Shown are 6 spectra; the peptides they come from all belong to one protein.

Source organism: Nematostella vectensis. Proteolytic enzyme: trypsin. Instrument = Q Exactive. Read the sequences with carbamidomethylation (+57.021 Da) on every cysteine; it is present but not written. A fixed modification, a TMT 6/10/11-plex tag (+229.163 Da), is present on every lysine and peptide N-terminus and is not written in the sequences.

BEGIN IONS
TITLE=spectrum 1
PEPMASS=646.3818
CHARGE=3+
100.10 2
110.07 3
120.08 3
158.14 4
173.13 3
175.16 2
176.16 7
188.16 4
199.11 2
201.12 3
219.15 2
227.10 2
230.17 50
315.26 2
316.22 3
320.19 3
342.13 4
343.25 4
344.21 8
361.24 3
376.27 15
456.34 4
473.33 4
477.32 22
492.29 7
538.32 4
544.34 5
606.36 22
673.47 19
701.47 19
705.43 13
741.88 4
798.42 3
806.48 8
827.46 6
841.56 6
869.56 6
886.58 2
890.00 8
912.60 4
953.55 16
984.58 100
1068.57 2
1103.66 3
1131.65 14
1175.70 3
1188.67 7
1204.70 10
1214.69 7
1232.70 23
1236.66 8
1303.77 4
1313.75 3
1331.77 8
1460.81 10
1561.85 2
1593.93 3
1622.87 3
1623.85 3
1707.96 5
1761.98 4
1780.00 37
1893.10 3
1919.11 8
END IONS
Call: NKPADFTVETK - secure
Peak labels:
- immonium F, 120.08
- int(TV-CO), 173.13
- int(TV), 201.12
- tag ion, 230.17
- a1, 316.22
- b1, 344.21
- y1, 376.27
- y2, 477.32
- y3, 606.36
- a2, 673.47
- b2, 701.47
- y4, 705.43
- y5, 806.48
- a4, 841.56
- b4, 869.56
- y6, 953.55
- b5, 984.58
- y7, 1068.57
- a6, 1103.66
- b6, 1131.65
- a7, 1204.70
- b7-H2O, 1214.69
- b7, 1232.70
- y9, 1236.66
- a8, 1303.77
- b8-H2O, 1313.75
- b8, 1331.77
- b9, 1460.81
- b10, 1561.85
- y10, 1593.93

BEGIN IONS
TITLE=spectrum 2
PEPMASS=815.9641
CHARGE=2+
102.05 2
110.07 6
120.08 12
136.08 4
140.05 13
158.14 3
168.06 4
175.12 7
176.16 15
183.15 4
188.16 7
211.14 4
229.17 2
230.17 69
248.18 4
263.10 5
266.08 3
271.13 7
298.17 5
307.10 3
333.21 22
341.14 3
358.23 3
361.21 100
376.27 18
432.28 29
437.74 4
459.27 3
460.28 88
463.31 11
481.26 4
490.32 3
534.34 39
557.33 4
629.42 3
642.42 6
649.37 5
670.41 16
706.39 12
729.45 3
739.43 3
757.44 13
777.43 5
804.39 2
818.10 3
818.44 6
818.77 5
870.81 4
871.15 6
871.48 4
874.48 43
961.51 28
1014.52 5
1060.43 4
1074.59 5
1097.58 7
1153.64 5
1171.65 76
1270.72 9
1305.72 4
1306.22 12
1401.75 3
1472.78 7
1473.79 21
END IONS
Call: MVPISPAGDASK - secure
Peak labels:
- int(PI-CO), 183.15
- int(PI), 211.14
- tag ion, 230.17
- int(PIS), 298.17
- a1, 333.21
- int(PAGD), 341.14
- b1, 361.21
- y1, 376.27
- a2, 432.28
- y7 2+, 437.74
- b2, 460.28
- y2, 463.31
- y8 2+, 481.26
- y3, 534.34
- b3, 557.33
- a4, 642.42
- y4, 649.37
- b4, 670.41
- y5, 706.39
- a5, 729.45
- b5-H2O, 739.43
- b5, 757.44
- y6, 777.43
- y7, 874.48
- y8, 961.51
- y9, 1074.59
- b9, 1097.58
- y10-H2O, 1153.64
- y10, 1171.65
- y11, 1270.72

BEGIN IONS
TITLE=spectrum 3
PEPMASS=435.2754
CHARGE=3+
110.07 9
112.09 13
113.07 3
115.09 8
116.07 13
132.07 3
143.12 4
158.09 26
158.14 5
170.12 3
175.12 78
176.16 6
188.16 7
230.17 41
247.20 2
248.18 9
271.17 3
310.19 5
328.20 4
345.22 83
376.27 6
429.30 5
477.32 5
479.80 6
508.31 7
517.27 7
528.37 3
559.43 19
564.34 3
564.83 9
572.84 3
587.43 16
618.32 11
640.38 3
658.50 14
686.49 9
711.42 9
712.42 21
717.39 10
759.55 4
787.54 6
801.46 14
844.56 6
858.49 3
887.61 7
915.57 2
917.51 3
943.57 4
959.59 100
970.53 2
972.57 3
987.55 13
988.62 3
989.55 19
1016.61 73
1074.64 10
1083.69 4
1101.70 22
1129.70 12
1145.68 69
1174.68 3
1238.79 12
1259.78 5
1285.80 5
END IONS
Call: KVTGDGLR - secure
Peak labels:
- immonium R-NH3, 112.09
- y1-NH3, 158.09
- y1, 175.12
- tag ion, 230.17
- y2-NH3, 271.17
- y3-NH3, 328.20
- y3, 345.22
- y5, 517.27
- a1, 559.43
- b1, 587.43
- y6, 618.32
- a2, 658.50
- b2, 686.49
- y7, 717.39
- a3, 759.55
- b3, 787.54
- b4, 844.56
- b5, 959.59
- a6, 988.62
- b6, 1016.61
- a7, 1101.70
- b7, 1129.70

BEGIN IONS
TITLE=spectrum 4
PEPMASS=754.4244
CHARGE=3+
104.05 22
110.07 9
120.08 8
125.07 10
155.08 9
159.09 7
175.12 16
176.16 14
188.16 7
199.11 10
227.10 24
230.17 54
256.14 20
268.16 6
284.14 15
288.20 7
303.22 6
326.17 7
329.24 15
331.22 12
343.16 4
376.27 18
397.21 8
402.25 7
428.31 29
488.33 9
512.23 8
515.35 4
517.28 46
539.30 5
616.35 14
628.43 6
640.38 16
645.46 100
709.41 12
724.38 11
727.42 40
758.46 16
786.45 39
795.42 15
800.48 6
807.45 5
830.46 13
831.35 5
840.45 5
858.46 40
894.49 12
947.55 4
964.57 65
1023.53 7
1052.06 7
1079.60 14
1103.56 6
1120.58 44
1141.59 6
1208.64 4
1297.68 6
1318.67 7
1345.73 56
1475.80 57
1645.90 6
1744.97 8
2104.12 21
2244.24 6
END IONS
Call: TADVGIPGLEDFGDLRK - secure
Peak labels:
- immonium F, 120.08
- tag ion, 230.17
- int(GIP), 268.16
- a1, 303.22
- b1, 331.22
- int(ADVG), 343.16
- y1, 376.27
- int(PGLE), 397.21
- b2, 402.25
- int(PGLED), 512.23
- y2-NH3, 515.35
- b3, 517.28
- b4, 616.35
- y3-NH3, 628.43
- y3, 645.46
- a6, 758.46
- b6, 786.45
- y5-NH3, 800.48
- y6-NH3, 947.55
- y6, 964.57
- y7, 1079.60
- y8, 1208.64
- b11, 1297.68
- y11, 1475.80
- y13, 1645.90
- y14, 1744.97

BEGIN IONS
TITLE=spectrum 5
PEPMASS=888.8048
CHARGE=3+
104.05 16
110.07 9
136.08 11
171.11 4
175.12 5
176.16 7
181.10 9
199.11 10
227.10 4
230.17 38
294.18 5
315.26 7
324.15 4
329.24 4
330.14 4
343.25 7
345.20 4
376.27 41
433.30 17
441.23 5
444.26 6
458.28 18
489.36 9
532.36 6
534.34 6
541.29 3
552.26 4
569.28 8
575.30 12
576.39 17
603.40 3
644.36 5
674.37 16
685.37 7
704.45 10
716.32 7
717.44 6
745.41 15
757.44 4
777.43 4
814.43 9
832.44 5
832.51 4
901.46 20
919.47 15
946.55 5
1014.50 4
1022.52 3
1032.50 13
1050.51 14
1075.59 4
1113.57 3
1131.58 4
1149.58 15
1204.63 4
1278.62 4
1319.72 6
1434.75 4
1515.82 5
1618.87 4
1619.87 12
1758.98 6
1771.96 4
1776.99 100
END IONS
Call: DVPGSPYSVM[+15.9949]VEAAEAVNAVGK - secure
Peak labels:
- immonium M, 104.05
- immonium Y, 136.08
- tag ion, 230.17
- b1, 345.20
- y1, 376.27
- y2, 433.30
- b2, 444.26
- y3, 532.36
- y4, 603.40
- y11 2+, 644.36
- b5, 685.37
- y5, 717.44
- b8-H2O, 1014.50
- b9-H2O, 1113.57
- b9, 1131.58
- b10, 1278.62

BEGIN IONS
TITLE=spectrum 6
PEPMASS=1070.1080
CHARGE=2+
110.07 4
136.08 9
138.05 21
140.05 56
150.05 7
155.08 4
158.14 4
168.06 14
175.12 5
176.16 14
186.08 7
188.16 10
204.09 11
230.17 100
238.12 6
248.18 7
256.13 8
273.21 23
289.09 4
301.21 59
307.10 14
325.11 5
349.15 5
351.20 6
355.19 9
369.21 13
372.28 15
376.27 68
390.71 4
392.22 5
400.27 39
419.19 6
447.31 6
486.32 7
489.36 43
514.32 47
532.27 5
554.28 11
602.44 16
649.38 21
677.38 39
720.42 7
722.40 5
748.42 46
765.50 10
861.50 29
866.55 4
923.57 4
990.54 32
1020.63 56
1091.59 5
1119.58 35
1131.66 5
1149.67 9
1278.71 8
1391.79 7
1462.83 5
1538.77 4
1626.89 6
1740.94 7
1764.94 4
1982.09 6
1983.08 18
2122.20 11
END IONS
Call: AVNYALEEPGTYILK - secure
Peak labels:
- immonium Y, 136.08
- int(PG), 155.08
- tag ion, 230.17
- int(PGT-H2O), 238.12
- int(PGT), 256.13
- a1, 273.21
- b1, 301.21
- int(NYA), 349.15
- a2, 372.28
- y1, 376.27
- b2, 400.27
- int(PGTY), 419.19
- a3, 486.32
- y2, 489.36
- b3, 514.32
- int(PGTYI), 532.27
- y3, 602.44
- a4, 649.38
- b4, 677.38
- a5, 720.42
- b5, 748.42
- y4, 765.50
- b6, 861.50
- y5, 866.55
- y6, 923.57
- b7, 990.54
- y7, 1020.63
- a8, 1091.59
- b8, 1119.58
- y8-H2O, 1131.66
- y8, 1149.67
- y9, 1278.71
- y10, 1391.79
- y11, 1462.83

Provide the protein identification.
Calponin-homology (CH) domain-containing protein (NEMVEDRAFT_v1g239614, A7RNL3).